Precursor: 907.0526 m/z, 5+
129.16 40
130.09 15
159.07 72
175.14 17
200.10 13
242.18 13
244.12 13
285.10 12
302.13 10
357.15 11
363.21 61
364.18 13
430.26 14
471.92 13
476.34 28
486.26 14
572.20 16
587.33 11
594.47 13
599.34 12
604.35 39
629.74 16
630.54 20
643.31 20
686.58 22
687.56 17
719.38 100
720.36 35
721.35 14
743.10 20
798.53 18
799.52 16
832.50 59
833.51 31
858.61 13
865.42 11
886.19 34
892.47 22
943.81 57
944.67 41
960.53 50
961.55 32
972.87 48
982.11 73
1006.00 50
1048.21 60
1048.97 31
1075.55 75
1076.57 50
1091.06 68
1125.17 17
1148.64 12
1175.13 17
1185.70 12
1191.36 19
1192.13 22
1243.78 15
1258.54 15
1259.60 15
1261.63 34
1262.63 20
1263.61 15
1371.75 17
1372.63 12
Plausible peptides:
#1 KIEDLGAAMEEALILDNKYTEHSTVGLAQQWDQLDQLGMR at M+1 (likely, 80%)
Observed mass: 4530.227 Da (M+1 peak)
Explained peaks:
719.38,y6
1075.55,y9
159.07,immonium W
363.21,y3
832.50,y7
943.81,b26³⁺
1076.57,y9+i
960.53,y8
604.35,y5
720.36,y6+i
1261.63,y10
961.55,y8+i
833.51,y7+i
476.34,y4
686.58,b13²⁺
1262.63,y10+i
743.10,b14²⁺
798.53,b8
175.14,y1
1371.75,b13
629.74,b12²⁺
1258.54,b12
1259.60,b12+i
486.26,b4
242.18,b2
594.47,b11²⁺
244.12,b4²⁺
599.34,b5
587.33,y5-NH3

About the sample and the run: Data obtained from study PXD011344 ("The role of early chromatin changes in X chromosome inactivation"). The specimen is from Mus musculus. Recorded for this sample: strain: TX1072 female embryonic stem cell line or derived clone; material: embryonic stem cell nuclear extract; extract: anti-FLAG immunoprecipitation, on-bead digest. The proteins underwent trypsin digestion. The measurements used Orbitrap Fusion as the mass spectrometer and HCD for fragmentation. Fragment m/z values are accurate only to about 0.5.